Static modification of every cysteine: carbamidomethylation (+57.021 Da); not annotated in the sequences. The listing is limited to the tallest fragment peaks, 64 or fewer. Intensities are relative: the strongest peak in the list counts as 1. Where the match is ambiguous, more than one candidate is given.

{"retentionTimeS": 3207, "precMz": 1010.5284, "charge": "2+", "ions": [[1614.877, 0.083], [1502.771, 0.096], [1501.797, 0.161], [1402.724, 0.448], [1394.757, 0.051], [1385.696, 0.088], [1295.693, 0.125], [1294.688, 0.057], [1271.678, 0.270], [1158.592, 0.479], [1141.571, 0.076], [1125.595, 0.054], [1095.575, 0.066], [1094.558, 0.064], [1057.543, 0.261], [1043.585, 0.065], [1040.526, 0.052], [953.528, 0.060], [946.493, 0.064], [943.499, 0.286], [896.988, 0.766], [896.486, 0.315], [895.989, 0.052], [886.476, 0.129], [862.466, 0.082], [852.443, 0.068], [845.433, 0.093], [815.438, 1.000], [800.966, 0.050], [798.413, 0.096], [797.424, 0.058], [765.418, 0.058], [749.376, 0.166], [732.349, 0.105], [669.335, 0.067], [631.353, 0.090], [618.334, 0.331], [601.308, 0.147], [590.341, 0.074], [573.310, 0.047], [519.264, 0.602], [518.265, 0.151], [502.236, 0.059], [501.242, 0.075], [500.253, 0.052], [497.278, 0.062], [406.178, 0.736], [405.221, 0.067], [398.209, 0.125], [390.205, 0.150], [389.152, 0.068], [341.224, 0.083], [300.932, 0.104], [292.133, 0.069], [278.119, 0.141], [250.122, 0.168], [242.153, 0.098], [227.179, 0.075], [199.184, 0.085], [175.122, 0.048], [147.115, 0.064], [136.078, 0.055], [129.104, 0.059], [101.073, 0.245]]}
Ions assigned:
147.12 → y1 +K
390.21 → y3 +NE
518.27 → y4 +Q
631.35 → y5 +L
815.44 → y7 +PS
886.48 → y8 +A
943.50 → y9 +G
1057.54 → y10 +N
1158.59 → y11 +T
1271.68 → y12 +L
1402.72 → y13 +M
1501.80 → y14 +V
1614.88 → y15 +L
278.12 → b2 +NY
406.18 → b3 +Q
519.26 → b4 +L
618.33 → b5 +V
749.38 → b6 +M
862.47 → b7 +L
129.10 → y1-18
500.25 → y4-18
501.24 → y4-17
797.42 → y7-18
798.41 → y7-17
1040.53 → y10-17
1141.57 → y11-17
1385.70 → y13-17
389.15 → b3-17
502.24 → b4-17
601.31 → b5-17
732.35 → b6-17
845.43 → b7-17
946.49 → b8-17
250.12 → a2
590.34 → a5
242.15 → QL internal
292.13 → YQ internal
341.22 → QLV internal
405.22 → YQL internal
669.34 → PSLQNE internal
101.07 → immonium Q
136.08 → immonium Y
Proposed peptide: NYQLVMLTNGAPSLQNEK [near certain, 99%]
Calculated monoisotopic mass: 2019.0095 Da
Precursor neutral mass: 2019.042 Da
Order taken from the database: N1-Y2, P12-S13, N16-E17

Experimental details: Recorded for this sample: material: bacterial cells; medium: meat simulation medium; time: exponential growth phase. Proteins were proteolysed with trypsin. Measured on Q Exactive HF-X (HCD).